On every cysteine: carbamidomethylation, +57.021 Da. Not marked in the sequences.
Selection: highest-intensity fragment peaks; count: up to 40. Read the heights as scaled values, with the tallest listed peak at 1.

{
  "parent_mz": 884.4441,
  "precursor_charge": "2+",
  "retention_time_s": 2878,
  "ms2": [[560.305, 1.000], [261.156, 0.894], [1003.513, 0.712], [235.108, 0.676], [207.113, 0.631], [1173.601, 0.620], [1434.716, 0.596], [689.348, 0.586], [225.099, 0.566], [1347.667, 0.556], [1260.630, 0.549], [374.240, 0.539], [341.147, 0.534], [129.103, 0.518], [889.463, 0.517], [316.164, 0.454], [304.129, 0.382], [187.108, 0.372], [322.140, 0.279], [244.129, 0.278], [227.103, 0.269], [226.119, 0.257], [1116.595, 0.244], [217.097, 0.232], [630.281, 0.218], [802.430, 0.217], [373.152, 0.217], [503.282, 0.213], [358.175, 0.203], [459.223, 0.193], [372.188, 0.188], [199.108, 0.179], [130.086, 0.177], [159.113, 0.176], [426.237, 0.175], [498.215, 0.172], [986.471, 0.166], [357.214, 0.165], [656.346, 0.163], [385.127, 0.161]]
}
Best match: VSFSSSGLNSLEGEINK 99%
Modifications: none | Chemical formula: C75H122N20O29 | Calculated monoisotopic mass: 1766.8687 Da | Error: +2.8 ppm | Explained intensity: 78% | Precursor neutral mass: 1766.874 Da | Order not fixed by the main ion series: V1-S2, N16-K17
Ion assignments: 129.103 [y1-18], 130.086 [y1-17], 159.113 [a2], 187.108 [b2], 207.113 [int SF-28], 217.097 [int SF-18], 235.108 [int SF], 244.129 [y2-17], 261.156 [y2], 304.129 [int SFS-18], 316.164 [b3-18], 322.140 [int SFS], 357.214 [y3-17], 372.188 [int SGLN], 374.240 [y3], 503.282 [y4], 560.305 [y5], 689.348 [y6], 802.430 [y7], 889.463 [y8], 986.471 [y9-17], 1003.513 [y9], 1116.595 [y10], 1173.601 [y11], 1260.630 [y12], 1347.667 [y13], 1434.716 [y14]

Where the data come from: Material from Mus musculus was analysed. The sample: strain: C57BL/6; material: testis extract; genotype: Mael knockout; time: 3 months of age; treatment: anti-ORF1p immunoprecipitation; rnase treatment: none. Proteins were subjected to digestion with trypsin. The measurements used Q Exactive as the mass spectrometer and HCD for fragmentation.